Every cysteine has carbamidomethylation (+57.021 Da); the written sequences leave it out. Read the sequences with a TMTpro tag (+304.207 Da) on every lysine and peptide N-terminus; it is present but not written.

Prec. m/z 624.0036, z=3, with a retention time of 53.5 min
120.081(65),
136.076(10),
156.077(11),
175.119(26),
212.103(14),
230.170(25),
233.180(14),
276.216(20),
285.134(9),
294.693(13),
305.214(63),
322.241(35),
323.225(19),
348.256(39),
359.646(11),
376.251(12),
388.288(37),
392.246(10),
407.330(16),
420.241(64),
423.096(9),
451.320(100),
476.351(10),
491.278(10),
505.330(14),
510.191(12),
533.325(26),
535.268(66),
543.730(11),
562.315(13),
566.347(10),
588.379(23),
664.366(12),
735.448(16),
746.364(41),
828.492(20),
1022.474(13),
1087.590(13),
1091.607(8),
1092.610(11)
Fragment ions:
- immonium F, 120.08
- int. PN, 212.10
- int. FH, 285.13
- y2++, 294.69
- tag ion, 305.21
- a1, 392.25
- b1, 420.24
- y1, 451.32
- b2, 535.27
- y2, 588.38
- y3, 735.45
- b4, 746.36
- b6, 1022.47
Candidates:
1) DDPNFEIFHK | near certain, 99%
Mods: only the fixed ones | Monoisotopic mass: 1868.9918 Da | Error: -1.5 ppm | Backbone bonds with an ion: 7 of 9 | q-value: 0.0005

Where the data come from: The sample material stems from Rattus norvegicus. Conditions of this sample: material: whole brain. Proteins were subjected to digestion with trypsin. MS/MS on Orbitrap Fusion, fragmentation by HCD.